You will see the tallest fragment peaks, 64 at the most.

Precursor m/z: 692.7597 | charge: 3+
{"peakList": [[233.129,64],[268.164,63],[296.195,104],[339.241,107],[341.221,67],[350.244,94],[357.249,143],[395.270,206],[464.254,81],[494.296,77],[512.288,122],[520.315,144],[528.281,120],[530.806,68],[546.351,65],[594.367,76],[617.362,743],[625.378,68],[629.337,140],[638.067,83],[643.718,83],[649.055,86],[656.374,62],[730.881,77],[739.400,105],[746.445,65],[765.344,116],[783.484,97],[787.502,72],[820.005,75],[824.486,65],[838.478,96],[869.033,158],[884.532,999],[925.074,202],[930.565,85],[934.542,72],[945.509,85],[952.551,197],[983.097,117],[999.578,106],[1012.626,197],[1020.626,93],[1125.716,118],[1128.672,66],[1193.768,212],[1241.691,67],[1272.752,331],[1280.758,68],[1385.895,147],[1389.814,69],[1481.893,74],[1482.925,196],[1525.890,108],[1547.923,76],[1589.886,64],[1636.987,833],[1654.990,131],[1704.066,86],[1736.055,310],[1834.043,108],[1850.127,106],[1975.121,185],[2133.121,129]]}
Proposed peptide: LNLVAT(-h2o)PLFLKPGIPYPIK [very likely, 90%]
Modified residues: dehydration on T6 | Theoretical neutral mass: 2075.2547 Da | Error: +1.2 ppm | Matched intensity: 52% | Protein match: Complement C5 (C5, P01031) | Protein positions: 354-372 | Species: Homo sapiens | Stretches of unproven order: L1-N2, P7-L8, P12-I14, P17-K19
Peak assignments: {"339.241": "y3-H2O", "341.221": "b3", "357.249": "y3", "494.296": "b5-NH3", "520.315": "y4", "528.281": "internal PGIPY", "594.367": "b6", "617.362": "y5", "783.484": "y14++", "884.532": "y8", "925.074": "y17++", "934.542": "b9-NH3", "1012.626": "y9", "1125.716": "y10", "1272.752": "y11", "1482.925": "y13", "1547.923": "y14-H2O", "1636.987": "y15", "1736.055": "y16"}

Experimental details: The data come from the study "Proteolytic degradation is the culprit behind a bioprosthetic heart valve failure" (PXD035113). The specimen is from Homo sapiens. The study asks which factors drive structural valve deterioration of bioprosthetic heart valves fixed with ethylene glycol diglycidyl ether (EGDE) instead of glutaraldehyde. Proteomes of EGDE-treated bioprosthetic valves explanted because of structural valve deterioration were compared with native aortic valves excised for calcific aortic valve disease. The protein sample was treated with trypsin for digestion. Recorded on maXis.